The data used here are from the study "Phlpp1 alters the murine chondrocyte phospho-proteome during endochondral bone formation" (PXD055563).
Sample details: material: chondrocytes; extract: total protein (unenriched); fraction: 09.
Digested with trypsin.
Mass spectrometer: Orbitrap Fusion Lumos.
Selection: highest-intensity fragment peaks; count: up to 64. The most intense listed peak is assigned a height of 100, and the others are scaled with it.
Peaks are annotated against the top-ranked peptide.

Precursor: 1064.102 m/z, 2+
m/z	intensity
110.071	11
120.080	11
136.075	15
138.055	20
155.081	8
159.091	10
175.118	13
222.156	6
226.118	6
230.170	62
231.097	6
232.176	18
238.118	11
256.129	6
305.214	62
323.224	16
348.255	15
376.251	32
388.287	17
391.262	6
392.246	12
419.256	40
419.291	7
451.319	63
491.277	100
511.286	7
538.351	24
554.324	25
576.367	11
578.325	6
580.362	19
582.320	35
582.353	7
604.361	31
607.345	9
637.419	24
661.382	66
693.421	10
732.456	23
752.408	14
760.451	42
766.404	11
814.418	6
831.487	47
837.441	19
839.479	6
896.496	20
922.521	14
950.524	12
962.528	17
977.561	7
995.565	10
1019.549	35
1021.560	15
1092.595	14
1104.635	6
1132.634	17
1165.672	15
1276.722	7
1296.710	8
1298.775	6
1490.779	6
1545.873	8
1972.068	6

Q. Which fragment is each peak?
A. [(451.319, "y1 +K[TMTpro]"), (538.351, "y2 +S"), (637.419, "y3 +V"), (839.479, "y5 +SD"), (896.496, "y6 +G"), (995.565, "y7 +V"), (1165.672, "y9 +GI"), (1296.710, "y10 +M"), (376.251, "b1 +[TMTpro]-A"), (491.277, "b2 +D"), (604.361, "b3 +I"), (661.382, "b4 +G"), (760.451, "b5 +V"), (831.487, "b6 +A"), (962.528, "b7 +M"), (1019.549, "b8 +G"), (1132.634, "b9 +I"), (1490.779, "b13"), (977.561, "y7-H2O"), (348.255, "a1"), (576.367, "a3"), (732.456, "a5"), (1104.635, "a9"), (305.214, "intact tag")]

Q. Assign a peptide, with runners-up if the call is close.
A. [TMTpro]-ADIGVAMGIVGSDVSK[TMTpro]
Confidence in the match: almost certain
Not ruled out: none